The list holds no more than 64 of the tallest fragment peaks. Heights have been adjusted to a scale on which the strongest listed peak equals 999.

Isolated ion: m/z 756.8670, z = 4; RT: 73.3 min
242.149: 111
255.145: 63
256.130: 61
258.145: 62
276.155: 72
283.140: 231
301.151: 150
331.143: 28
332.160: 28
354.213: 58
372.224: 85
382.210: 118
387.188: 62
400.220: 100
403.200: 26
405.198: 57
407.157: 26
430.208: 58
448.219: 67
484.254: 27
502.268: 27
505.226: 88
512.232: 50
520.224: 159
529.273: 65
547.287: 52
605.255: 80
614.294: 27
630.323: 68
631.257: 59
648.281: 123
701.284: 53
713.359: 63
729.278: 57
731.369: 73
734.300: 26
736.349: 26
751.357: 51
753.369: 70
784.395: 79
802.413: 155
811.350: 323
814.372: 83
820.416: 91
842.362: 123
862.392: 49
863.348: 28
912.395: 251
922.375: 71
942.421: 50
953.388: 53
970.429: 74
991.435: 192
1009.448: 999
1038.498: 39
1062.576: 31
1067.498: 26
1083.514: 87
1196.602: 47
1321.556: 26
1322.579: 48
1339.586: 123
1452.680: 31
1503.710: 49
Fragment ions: 276.155 y2 | 405.198 y3 | 520.224 y4 | 648.281 y5 | 811.350 y6 | 912.395 y7 | 1009.448 y8 | 505.226 y8^2 | 1339.586 y11 | 1452.680 y12 | 301.151 b4 | 400.220 b5 | 547.287 b6 | 820.416 b9 | 258.145 y2-H2O | 387.188 y3-H2O | 631.257 y5-NH3 | 991.435 y8-H2O | 283.140 b4-H2O | 382.210 b5-H2O | 529.273 b6-H2O | 630.323 b7-H2O | 731.369 b8-H2O | 802.413 b9-H2O | 372.224 a5 | 242.149 int IQ | 331.143 int LGC[Carbamidomethyl] | 407.157 int YQD | 512.232 int IC[Carbamidomethyl]TH | 605.255 int PTYQD | 734.300 int PTYQDE
Likeliest peptide: VGGSVFTTAIQIC[Carbamidomethyl]THLGC[Carbamidomethyl]IPTYQDEEK
Certainty: 0.99
Not ruled out: none found
Elemental formula: C131H206N34O44S2; Error: +0.7 ppm; Share of listed intensity explained: 70%; Bond coverage: 13 of 26; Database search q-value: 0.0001; Neutral mass: 3023.439 Da

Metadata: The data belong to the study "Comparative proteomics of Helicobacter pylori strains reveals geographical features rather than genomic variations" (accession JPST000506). Sample details: organism: Helicobacter pylori. Cleavage enzyme: trypsin.